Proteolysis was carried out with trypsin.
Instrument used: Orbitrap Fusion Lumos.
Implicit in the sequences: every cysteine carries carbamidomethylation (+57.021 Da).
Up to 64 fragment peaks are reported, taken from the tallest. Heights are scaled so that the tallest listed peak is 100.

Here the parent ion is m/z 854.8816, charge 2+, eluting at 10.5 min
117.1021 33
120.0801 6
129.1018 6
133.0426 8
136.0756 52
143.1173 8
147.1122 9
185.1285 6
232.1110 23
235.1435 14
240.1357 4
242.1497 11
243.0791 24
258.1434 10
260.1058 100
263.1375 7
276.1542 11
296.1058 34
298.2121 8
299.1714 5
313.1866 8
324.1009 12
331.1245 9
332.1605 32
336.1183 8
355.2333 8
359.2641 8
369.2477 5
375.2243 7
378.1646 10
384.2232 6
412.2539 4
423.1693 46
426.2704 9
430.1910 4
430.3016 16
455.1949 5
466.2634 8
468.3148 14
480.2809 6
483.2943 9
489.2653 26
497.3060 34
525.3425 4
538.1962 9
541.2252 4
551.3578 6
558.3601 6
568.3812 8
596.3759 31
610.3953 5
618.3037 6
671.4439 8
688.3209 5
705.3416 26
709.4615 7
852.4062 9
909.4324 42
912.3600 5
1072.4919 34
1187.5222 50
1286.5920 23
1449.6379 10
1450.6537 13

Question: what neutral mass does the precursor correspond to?
1707.749 Da, found by subtracting 1.00728 from the m/z and multiplying the difference by 2.

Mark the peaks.
y1	147.1122
y2	276.1542
y3	375.2243
y4	489.2653
y5	618.3037
y6	705.3416
y7	852.4062
y8	909.4324
y9	1072.4919
y10	1187.5222
y11	1286.5920
y12	1449.6379
b2	260.1058
b3	423.1693
y1-18	129.1018
y2-18	258.1434
y6-17	688.3209
a2	232.1110
internal YV-28	235.1435
internal YV	263.1375
internal CY-28	296.1058
internal CY	324.1009
internal SEN	331.1245
internal DYG	336.1183
internal YVD	378.1646
internal SENV	430.1910
internal YGFS	455.1949
internal CYVD	538.1962
internal YVDY	541.2252
imm. F	120.0801
imm. C(cam)	133.0426
imm. Y	136.0756
y12 M+1	1450.6537

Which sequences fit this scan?
VCYVDYGFSENVEK (high)

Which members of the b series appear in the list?
b2 and b3.

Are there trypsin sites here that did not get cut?
None present.

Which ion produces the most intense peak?
m/z 260.1058 is b2: the first 2 residues (VC), charge 1+.